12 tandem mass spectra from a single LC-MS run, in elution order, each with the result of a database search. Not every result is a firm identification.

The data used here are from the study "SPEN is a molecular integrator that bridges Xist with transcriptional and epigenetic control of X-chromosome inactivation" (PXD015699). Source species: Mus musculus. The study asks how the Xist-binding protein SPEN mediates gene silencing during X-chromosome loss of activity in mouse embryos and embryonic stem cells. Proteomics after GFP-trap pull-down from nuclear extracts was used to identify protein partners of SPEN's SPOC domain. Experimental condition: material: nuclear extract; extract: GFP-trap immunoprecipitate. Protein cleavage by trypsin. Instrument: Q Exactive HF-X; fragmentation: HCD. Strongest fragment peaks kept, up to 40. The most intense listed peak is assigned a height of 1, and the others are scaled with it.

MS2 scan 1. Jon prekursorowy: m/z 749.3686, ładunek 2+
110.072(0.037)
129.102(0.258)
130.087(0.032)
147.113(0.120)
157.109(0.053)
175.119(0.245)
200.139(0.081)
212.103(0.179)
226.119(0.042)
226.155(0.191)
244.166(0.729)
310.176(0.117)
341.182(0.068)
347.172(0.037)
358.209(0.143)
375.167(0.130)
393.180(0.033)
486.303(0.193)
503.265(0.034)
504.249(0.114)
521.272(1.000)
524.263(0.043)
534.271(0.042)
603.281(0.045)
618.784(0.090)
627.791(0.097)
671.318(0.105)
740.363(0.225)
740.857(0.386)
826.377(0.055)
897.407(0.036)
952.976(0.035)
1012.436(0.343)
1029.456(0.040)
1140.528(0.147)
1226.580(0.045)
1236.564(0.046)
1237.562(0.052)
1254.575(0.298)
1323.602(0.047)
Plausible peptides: {"RTFEYEADKNPK": 0.99}
Elemental formula: C66H100N18O22; Precursor mass error: -2.2 ppm; Share of listed intensity explained: 65%; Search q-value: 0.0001
Fragment matches: {"244.166": "y2", "740.857": "precursor-NH3(2+)", "1012.436": "b8", "1254.575": "b10", "129.102": "y1-H2O", "740.363": "precursor-H2O(2+)", "486.303": "y4", "226.155": "y2-H2O", "212.103": "int. NP", "1140.528": "b9", "358.209": "y3", "147.113": "y1", "671.318": "y11(2+)", "627.791": "b10(2+)", "618.784": "b10-H2O(2+)", "341.182": "y3-NH3", "826.377": "b6", "1237.562": "b10-H2O 13C", "1236.564": "b10-H2O", "1226.580": "a10", "534.271": "b4", "897.407": "b7", "130.087": "y1-NH3"}

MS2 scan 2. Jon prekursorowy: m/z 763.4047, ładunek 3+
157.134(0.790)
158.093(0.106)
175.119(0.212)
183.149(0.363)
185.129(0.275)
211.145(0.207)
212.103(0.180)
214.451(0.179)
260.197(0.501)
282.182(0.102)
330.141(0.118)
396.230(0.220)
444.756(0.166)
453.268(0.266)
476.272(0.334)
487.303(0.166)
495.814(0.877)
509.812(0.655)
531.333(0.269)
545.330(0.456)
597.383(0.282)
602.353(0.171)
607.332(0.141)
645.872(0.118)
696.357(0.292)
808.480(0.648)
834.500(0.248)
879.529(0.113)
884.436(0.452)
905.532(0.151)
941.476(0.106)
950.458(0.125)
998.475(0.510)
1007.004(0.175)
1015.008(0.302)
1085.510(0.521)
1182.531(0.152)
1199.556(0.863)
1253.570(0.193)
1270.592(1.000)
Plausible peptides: {"AIQRKPNPLANSNTSGYSELK": 0.99}
Elemental formula: C98H162N30O33; Precursor mass error: +0.1 ppm; Share of listed intensity explained: 79%; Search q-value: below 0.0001
Fragment matches: {"1270.592": "y12", "1199.556": "y11", "157.134": "a2", "509.812": "b9(2+)", "808.480": "b7", "1085.510": "y10", "998.475": "y9", "260.197": "y2", "545.330": "b10(2+)", "884.436": "y8", "183.149": "int. PL-CO", "476.272": "y4", "1015.008": "b19(2+)", "696.357": "y6", "597.383": "b5", "185.129": "b2", "453.268": "b8(2+)", "396.230": "b7-NH3(2+)", "211.145": "int. PL", "1253.570": "y12-NH3", "212.103": "int. PN", "602.353": "b11(2+)", "444.756": "b8-NH3(2+)", "1182.531": "y11-NH3", "905.532": "b8", "645.872": "b12(2+)", "941.476": "b18-H2O(2+)", "282.182": "int. PLA"}

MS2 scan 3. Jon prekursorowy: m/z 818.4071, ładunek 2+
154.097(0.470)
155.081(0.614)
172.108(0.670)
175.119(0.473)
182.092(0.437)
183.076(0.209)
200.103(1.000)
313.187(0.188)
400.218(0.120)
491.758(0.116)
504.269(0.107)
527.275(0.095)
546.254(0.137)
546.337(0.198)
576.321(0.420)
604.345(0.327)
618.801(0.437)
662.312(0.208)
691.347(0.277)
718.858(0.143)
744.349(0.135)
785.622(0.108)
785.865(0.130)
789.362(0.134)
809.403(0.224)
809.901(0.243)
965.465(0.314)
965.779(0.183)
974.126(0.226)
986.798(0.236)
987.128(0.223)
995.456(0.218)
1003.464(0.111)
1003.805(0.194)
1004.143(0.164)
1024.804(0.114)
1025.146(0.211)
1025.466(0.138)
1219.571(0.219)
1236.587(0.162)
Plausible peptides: {"AQLSPGLYDDSSARR": 0.90}
Elemental formula: C68H110N22O25; Precursor mass error: -1.0 ppm; Share of listed intensity explained: 60%; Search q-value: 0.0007
Fragment matches: {"200.103": "b2", "172.108": "a2", "155.081": "int. PG", "175.119": "y1", "618.801": "y11(2+)", "182.092": "b2-H2O", "576.321": "y5", "691.347": "y6", "809.901": "precursor-NH3(2+)", "809.403": "precursor-H2O(2+)", "1219.571": "y11-NH3", "183.076": "b2-NH3", "662.312": "y12(2+)", "313.187": "b3", "1236.587": "y11", "718.858": "y13(2+)", "546.254": "int. PGLYD", "400.218": "b4"}

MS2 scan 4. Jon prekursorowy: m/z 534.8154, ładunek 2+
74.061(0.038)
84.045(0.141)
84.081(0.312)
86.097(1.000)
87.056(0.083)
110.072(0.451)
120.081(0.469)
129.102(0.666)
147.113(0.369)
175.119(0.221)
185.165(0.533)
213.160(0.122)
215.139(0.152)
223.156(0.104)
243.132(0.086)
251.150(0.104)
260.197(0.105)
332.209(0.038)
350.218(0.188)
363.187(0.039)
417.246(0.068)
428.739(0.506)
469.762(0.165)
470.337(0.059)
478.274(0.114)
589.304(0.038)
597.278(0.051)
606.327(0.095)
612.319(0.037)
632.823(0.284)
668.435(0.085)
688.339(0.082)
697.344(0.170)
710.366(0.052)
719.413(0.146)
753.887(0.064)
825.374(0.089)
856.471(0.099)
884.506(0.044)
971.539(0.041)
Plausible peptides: {"LVHIQSMLK": 0.99}
Elemental formula: C48H85N13O12S; Precursor mass error: +0.1 ppm; Share of listed intensity explained: 71%; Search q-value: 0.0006
Fragment matches: {"86.097": "L/I immonium", "129.102": "y1-H2O", "185.165": "a2", "428.739": "y7(2+)", "110.072": "H immonium", "147.113": "y1", "84.081": "K-NH3 immonium", "350.218": "b3", "469.762": "y8-NH3(2+)", "719.413": "y6", "84.045": "Q-NH3 immonium", "213.160": "b2", "478.274": "y4", "260.197": "y2", "251.150": "int. HI", "223.156": "int. HI-CO", "856.471": "y7", "606.327": "y5", "332.209": "b3-H2O", "589.304": "y5-NH3"}

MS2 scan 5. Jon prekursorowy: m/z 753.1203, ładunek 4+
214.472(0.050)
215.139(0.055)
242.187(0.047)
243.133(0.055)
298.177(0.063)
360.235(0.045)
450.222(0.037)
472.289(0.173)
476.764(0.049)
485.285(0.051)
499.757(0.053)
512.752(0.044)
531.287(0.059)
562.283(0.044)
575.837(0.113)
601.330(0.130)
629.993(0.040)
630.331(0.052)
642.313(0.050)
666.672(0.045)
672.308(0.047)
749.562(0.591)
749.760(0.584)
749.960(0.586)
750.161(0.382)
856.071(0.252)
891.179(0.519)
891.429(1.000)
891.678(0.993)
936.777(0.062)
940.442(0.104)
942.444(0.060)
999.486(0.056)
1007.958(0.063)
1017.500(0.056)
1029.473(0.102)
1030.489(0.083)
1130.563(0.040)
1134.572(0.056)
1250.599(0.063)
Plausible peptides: {"TTLKGDQSWITKHDDSEDHTIEPLSR": 0.90}
Elemental formula: C128H201N37O47; Precursor mass error: +1.5 ppm; Share of listed intensity explained: 15%; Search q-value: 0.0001
Fragment matches: {"856.071": "y22(3+)", "472.289": "y4", "601.330": "y5", "940.442": "y16(2+)", "1029.473": "b18(2+)", "298.177": "b3-H2O", "1017.500": "b9", "999.486": "b9-H2O", "642.313": "y11(2+)", "476.764": "y8(2+)"}

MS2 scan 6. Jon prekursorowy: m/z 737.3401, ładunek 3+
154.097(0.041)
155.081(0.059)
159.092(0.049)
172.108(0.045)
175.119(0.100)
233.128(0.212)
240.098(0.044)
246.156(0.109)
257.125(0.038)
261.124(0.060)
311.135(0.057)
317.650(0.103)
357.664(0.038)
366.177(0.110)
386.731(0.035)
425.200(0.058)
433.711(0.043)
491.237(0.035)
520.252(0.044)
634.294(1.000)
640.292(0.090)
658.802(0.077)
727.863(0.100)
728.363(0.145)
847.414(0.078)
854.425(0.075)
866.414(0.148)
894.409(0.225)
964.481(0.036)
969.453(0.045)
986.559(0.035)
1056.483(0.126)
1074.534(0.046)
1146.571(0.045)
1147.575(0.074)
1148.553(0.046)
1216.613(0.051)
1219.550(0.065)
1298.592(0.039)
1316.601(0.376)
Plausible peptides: {"AREYNPYPYSDTINTYDK": 0.99}
Elemental formula: C99H140N24O34; Precursor mass error: +0.9 ppm; Share of listed intensity explained: 69%; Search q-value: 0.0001
Fragment matches: {"634.294": "b5", "1316.601": "y11", "894.409": "b7", "233.128": "int. PY-CO", "866.414": "a7", "1056.483": "y9", "366.177": "b6(2+)", "317.650": "b5(2+)", "640.292": "y5", "658.802": "y11(2+)", "854.425": "y7", "1219.550": "y10", "261.124": "int. PY", "425.200": "y3", "969.453": "y8", "520.252": "b4", "1298.592": "y11-H2O", "357.664": "b6-NH3(2+)"}

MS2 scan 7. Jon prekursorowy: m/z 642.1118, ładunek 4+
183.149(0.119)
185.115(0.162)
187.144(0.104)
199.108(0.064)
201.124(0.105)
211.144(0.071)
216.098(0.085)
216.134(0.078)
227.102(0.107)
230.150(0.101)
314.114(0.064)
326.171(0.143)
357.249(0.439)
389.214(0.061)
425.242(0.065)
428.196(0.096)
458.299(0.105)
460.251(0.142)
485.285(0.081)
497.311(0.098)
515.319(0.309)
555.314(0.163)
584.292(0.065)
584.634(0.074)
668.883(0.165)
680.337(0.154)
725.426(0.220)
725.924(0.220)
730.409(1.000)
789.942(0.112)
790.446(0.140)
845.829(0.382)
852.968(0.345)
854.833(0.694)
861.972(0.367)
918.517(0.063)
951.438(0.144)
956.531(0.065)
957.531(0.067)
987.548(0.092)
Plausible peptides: {"KTPEVVQSTRPIIEGSISQGTPIK": 0.90}
Elemental formula: C112H193N31O37; Precursor mass error: +0.3 ppm; Share of listed intensity explained: 67%; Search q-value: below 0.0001
Fragment matches: {"730.409": "y7", "357.249": "y3", "861.972": "b16(2+)", "852.968": "b16-H2O(2+)", "515.319": "y5", "725.924": "b13(2+) 13C", "725.426": "b13(2+)", "668.883": "b12(2+)", "555.314": "b5", "326.171": "int. PEV", "790.446": "b14(2+) 13C", "183.149": "int. PI-CO", "789.942": "b14(2+)", "227.102": "int. PE", "458.299": "y4", "201.124": "int. SI", "230.150": "b2", "497.311": "y5-H2O", "987.548": "y10", "216.098": "int. QS", "211.144": "int. PI", "425.242": "int. PEVV", "956.531": "y18(2+)", "199.108": "int. TP", "918.517": "b17(2+)"}

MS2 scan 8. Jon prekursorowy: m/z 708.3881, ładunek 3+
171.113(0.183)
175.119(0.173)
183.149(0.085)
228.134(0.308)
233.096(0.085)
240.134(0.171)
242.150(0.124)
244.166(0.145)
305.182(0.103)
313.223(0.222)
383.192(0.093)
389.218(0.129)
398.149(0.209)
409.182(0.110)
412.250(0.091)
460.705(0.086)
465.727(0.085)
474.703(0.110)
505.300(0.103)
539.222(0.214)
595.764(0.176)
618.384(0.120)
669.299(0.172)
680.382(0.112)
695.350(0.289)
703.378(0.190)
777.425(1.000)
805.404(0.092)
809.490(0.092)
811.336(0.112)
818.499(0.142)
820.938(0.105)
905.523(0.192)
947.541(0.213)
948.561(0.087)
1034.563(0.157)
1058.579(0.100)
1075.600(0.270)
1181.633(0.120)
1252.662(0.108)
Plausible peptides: {"AKGLLPGTAPGLDSAAGFSPAPK": 0.60}
Fragment matches: {"703.378": "y7", "240.134": "b3-NH3", "244.166": "y2", "809.490": "b9", "412.250": "y4"}
Looks chimeric with: MEHVQADHELFLQAFEKPTQIYR, 4+, precursor 708.36. Ions: y1 175.119, b3 398.149, y6 777.425, b7 811.336, y7 905.523, y8 1034.563, y9 1181.633, y10 1252.662

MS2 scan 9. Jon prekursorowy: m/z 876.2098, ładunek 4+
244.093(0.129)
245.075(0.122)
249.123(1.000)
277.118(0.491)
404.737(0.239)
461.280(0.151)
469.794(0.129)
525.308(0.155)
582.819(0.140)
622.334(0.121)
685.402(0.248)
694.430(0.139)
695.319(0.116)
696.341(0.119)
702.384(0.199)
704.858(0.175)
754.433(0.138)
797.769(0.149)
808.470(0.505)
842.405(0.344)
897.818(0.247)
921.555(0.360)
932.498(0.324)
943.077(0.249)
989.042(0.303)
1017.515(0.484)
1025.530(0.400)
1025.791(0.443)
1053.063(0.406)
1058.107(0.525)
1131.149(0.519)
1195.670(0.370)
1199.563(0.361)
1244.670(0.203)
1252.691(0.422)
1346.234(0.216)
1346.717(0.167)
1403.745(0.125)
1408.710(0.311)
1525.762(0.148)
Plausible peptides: {"KRGLPQLGTLGAGNHYAEIQVVDEIFNEYAAK": 0.60}
Fragment matches: {"1053.063": "b20(2+)", "1199.563": "y10", "842.405": "y7", "932.498": "b18(2+)", "989.042": "b19(2+)", "702.384": "b20(3+)", "1525.762": "y13"}

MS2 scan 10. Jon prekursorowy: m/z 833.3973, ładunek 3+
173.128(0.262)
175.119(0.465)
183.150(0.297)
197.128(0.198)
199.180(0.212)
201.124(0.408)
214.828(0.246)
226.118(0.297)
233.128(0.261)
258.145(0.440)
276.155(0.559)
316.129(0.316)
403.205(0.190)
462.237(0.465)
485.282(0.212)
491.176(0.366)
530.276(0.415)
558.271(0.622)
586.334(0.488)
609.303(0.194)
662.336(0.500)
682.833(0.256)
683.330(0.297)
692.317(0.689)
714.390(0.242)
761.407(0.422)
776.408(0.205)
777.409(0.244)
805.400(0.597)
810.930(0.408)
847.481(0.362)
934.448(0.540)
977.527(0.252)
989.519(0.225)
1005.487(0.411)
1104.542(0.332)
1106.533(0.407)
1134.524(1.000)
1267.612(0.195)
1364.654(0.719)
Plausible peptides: {"RDFMAALEAEPYDDIVGETVEK": 0.99}
Elemental formula: C109H168N26O39S; Precursor mass error: +0.7 ppm; Share of listed intensity explained: 60%; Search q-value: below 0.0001
Fragment matches: {"1134.524": "b10", "1364.654": "y12", "692.317": "b6", "805.400": "b7", "276.155": "y2", "934.448": "b8", "662.336": "y6", "258.145": "y2-H2O", "761.407": "y7", "1005.487": "b9", "201.124": "int. TV", "1106.533": "a10", "491.176": "int. PYDD", "1104.542": "y10", "683.330": "y12(2+) 13C", "173.128": "int. TV-CO", "682.833": "y12(2+)", "777.409": "a7", "989.519": "y9", "1267.612": "y11", "403.205": "b7(2+)"}

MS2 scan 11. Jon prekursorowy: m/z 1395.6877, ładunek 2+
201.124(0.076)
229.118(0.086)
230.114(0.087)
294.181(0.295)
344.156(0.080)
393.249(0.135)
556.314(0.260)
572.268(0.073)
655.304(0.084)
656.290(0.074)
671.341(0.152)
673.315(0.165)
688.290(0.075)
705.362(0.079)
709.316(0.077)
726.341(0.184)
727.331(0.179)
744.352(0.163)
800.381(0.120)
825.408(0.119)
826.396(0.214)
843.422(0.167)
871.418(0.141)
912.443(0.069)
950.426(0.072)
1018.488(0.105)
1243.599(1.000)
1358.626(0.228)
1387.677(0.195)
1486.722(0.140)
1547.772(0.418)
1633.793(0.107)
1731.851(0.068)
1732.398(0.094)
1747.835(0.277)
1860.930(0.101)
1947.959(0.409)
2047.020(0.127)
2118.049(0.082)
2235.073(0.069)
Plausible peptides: {"DLTQNTAVSINFKDPQFAEDYVFK": 0.99}
Elemental formula: C127H188N30O41; Precursor mass error: +2.2 ppm; Share of listed intensity explained: 91%; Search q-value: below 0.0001
Fragment matches: {"1243.599": "y10", "1547.772": "b14", "1947.959": "y16", "294.181": "y2", "1747.835": "y14", "556.314": "y4", "1358.626": "y11", "826.396": "b8-NH3", "726.341": "b7-H2O", "727.331": "b7-NH3", "843.422": "b8", "673.315": "b6", "744.352": "b7", "671.341": "y5", "871.418": "y7", "1486.722": "y12", "393.249": "y3", "2047.020": "y17", "800.381": "y6", "825.408": "b8-H2O", "1633.793": "y13", "1018.488": "y8", "1860.930": "y15", "230.114": "int. TQ", "229.118": "b2", "655.304": "b6-H2O", "2118.049": "y18", "344.156": "int. TQN", "201.124": "a2", "688.290": "int. PQFAED", "656.290": "b6-NH3", "572.268": "b5", "912.443": "b9-H2O", "2235.073": "b20"}

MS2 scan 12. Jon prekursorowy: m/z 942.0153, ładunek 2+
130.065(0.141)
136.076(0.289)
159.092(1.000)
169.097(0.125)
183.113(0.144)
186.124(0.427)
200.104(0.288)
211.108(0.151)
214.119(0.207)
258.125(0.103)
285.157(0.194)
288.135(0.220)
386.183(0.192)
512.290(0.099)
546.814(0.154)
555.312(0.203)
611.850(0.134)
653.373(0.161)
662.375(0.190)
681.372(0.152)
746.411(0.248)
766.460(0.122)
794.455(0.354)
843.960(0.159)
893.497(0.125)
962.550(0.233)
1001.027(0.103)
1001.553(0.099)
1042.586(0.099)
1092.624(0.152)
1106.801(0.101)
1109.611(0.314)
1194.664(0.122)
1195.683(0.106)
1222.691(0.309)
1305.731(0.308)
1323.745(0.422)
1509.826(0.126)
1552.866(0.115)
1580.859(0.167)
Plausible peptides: {"NVPVRDIPAFLTWAQVG": 0.99}
Elemental formula: C88H135N23O23; Precursor mass error: +3.1 ppm; Share of listed intensity explained: 76%; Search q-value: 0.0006
Fragment matches: {"159.092": "W immonium", "186.124": "a2", "1323.745": "b12", "794.455": "b7", "1109.611": "b10", "1222.691": "b11", "1305.731": "b12-H2O", "200.104": "int. AQ", "746.411": "b13-H2O(2+)", "962.550": "b9", "288.135": "int. TW", "214.119": "b2", "555.312": "b10(2+)", "285.157": "y3-H2O", "386.183": "int. WAQ", "662.375": "b12(2+)", "1580.859": "b14", "653.373": "b12-H2O(2+)", "681.372": "b6", "611.850": "b11(2+)", "1509.826": "b13", "169.097": "int. PA", "766.460": "a7", "1552.866": "a14", "258.125": "int. WA"}